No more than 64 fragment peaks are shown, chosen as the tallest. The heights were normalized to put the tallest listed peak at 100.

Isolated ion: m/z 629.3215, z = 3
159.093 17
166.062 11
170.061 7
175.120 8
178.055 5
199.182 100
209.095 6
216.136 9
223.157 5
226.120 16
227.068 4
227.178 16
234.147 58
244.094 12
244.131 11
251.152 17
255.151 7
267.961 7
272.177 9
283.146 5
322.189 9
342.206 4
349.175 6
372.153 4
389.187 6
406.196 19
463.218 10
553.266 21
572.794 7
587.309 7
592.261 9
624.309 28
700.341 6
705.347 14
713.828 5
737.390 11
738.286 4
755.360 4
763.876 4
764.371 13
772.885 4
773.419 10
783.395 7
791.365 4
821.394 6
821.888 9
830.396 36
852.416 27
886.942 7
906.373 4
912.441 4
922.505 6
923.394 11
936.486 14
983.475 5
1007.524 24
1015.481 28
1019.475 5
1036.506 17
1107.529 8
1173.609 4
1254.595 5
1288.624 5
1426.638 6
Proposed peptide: LIDQQNHNK[Carboxymethyl]IAFGDSK (medium)
Fragment annotation: [(234.15, "y2"), (349.18, "y3"), (406.20, "y4"), (553.27, "y5"), (624.31, "y6"), (737.39, "y7"), (772.89, "y13^2"), (830.40, "y14^2"), (886.94, "y15^2"), (227.18, "b2"), (342.21, "b3"), (216.14, "y2-H2O"), (700.34, "y12-NH3^2"), (763.88, "y13-H2O^2"), (764.37, "y13-NH3^2"), (821.39, "y14-H2O^2"), (821.89, "y14-NH3^2"), (199.18, "a2"), (244.09, "int(DQ)"), (372.15, "int(DQQ)")]

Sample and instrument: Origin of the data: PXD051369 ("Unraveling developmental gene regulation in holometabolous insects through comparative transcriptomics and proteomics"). Organism of origin: Bombyx mori. Sample details: material: whole animal; time: egg, freshly laid (white); stage: egg. Proteolysis: trypsin. Peptides were fragmented with HCD and the spectra were recorded on Orbitrap Exploris 480.